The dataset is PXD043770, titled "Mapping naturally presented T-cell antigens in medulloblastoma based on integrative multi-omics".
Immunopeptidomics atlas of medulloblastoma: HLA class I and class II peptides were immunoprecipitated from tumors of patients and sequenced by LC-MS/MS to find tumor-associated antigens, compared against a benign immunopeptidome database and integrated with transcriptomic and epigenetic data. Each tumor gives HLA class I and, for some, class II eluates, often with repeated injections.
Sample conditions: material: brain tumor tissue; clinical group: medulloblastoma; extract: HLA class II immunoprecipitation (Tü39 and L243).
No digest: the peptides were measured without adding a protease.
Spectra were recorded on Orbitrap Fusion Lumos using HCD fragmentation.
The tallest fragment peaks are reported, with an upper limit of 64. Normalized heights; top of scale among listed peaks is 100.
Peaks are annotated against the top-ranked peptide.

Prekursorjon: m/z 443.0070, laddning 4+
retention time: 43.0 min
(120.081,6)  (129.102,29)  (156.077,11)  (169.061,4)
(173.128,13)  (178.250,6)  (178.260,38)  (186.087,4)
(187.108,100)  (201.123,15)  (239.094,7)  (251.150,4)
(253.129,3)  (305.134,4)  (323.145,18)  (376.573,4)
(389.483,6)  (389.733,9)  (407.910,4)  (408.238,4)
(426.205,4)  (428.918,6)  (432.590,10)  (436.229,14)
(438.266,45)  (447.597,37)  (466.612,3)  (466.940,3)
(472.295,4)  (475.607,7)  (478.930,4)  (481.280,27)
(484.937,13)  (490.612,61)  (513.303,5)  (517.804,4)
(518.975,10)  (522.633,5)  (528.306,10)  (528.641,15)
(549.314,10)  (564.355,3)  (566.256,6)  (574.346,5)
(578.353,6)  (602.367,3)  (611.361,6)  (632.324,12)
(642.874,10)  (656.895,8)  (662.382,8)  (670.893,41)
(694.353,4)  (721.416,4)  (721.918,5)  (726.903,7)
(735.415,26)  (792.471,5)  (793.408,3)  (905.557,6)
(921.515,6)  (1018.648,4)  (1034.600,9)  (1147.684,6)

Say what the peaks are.
169.061: b2-NH3
186.087: b2
187.108: y2
251.150: int HL
305.134: b3-H2O
323.145: b3
408.238: a4
436.229: b4
447.597: b12^3
490.612: b13^3
528.306: b14^3
528.641: b14^3 iso1
549.314: b5
602.367: b11^2
662.382: b12-NH3^2
670.893: b12^2
726.903: b13-NH3^2
735.415: b13^2
792.471: y14^2

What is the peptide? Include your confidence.
ANHLIKVKLEGHELPA - very strong, 99%